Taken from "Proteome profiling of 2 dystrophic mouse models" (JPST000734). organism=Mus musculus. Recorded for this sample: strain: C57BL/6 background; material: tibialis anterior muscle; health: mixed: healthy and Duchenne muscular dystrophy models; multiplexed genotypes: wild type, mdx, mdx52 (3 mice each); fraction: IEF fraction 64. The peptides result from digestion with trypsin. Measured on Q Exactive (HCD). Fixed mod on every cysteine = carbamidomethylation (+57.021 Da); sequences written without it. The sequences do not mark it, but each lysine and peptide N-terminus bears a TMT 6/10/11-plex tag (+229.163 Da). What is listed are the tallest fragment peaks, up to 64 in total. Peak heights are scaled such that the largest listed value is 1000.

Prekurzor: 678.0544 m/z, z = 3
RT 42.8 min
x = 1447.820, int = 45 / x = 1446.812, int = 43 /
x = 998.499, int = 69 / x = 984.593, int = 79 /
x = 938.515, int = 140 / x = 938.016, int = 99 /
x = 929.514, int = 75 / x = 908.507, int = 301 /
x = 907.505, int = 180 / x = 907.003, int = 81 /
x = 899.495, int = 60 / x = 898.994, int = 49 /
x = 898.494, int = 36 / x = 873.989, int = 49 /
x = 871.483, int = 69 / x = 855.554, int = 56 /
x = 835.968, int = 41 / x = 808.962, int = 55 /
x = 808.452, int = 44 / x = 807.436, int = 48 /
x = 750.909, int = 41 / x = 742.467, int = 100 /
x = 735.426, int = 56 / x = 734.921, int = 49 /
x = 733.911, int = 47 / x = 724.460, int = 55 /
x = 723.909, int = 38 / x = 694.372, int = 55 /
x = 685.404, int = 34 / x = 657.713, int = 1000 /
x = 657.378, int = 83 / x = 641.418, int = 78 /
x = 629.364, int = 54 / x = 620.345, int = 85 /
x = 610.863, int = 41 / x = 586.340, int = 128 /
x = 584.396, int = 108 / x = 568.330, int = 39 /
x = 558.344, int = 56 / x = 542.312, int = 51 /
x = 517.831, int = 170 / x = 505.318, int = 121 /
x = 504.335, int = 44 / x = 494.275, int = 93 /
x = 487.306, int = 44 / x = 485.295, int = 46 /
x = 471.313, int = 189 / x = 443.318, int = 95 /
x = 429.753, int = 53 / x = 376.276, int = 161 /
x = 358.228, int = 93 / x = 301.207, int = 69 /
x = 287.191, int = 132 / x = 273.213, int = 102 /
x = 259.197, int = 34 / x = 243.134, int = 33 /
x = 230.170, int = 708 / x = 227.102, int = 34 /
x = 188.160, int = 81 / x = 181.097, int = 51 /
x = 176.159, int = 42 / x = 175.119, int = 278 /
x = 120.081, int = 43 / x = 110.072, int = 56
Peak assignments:
175.119: y1 +R
517.831: y6 2+
610.863: y8 2+ +AD
1446.812: y10 +PE
723.909: y10 2+
287.191: b1 +G
485.295: b3 +PT
586.340: b4 +T
998.499: b8
734.921: b10 2+ +KI
808.452: b11 2+ +F
929.514: b13 2+ +LE
568.330: b4-H2O
259.197: a1
558.344: a4
120.081: imm. F
230.170: cleaved tag
735.426: b10 2+ iso1
1447.820: y10 iso1
Possible sequences:
  GPTTPEADKIFLER - 95%
Molecular formula: C86[13C]8H152N20[15N]2O27; Theoretical neutral mass: 2031.1406 Da; Matched intensity: 32%; From protein: Glutamate dehydrogenase 1, mitochondrial (Glud1, P26443); Species: Mus musculus; Measured neutral mass: 2031.141 Da; Specificity: one end was not made by the enzyme; Order taken from the database: P2-T3, P5-E6, A7-D8, K9-I10, L12-E13
Looks chimeric with: AGLLGLLEEMRDEK/3 at m/z 678.06, with b2 358.228, y1 376.276, b3 471.313, y2 505.318, b4 584.396, y3 620.345, b5 641.418